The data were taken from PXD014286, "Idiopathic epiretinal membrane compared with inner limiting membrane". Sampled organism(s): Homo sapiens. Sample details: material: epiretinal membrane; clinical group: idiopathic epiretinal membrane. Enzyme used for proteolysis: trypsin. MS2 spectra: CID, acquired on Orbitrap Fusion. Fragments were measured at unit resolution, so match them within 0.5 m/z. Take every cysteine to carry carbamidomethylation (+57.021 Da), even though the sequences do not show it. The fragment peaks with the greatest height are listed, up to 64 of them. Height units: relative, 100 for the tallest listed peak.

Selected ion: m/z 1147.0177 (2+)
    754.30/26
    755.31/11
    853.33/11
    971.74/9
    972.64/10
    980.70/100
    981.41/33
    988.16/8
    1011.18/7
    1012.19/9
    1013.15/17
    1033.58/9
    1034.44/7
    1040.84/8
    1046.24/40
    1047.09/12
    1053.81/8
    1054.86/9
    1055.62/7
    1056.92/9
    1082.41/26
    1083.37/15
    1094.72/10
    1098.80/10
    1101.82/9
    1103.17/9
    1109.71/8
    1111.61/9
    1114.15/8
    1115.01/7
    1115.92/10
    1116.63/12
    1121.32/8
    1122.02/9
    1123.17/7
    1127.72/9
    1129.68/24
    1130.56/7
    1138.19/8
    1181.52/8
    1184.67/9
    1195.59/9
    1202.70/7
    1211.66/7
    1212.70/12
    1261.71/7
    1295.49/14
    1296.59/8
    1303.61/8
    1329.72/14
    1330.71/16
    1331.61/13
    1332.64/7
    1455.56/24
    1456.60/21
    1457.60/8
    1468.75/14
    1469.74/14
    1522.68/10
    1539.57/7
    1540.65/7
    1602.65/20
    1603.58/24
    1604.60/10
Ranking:
#1 TTMPFLFCNVNDVCNFASR - 0.99
Modified residues: only the fixed ones; Molecular formula: C99H149N27O30S3; Monoisotopic mass: 2292.0126 Da; Matched intensity: 45%; Observed mass: 2292.021 Da; Cleavage: one end was not made by the enzyme
Fragment matches: 754.30 is y6 | 853.33 is y7 | 1082.41 is y9 | 1181.52 is y10 | 1295.49 is y11 | 1455.56 is y12 | 1602.65 is y13 | 980.70 is y16^2+ | 1046.24 is y17^2+ | 1211.66 is b10 | 1539.57 is b13 | 1522.68 is b13-17 | 1138.19 is p-18^2+ | 755.31 is y6 13C | 1083.37 is y9 13C | 1296.59 is y11 13C | 1456.60 is y12 13C | 1540.65 is b13 13C | 1603.58 is y13 13C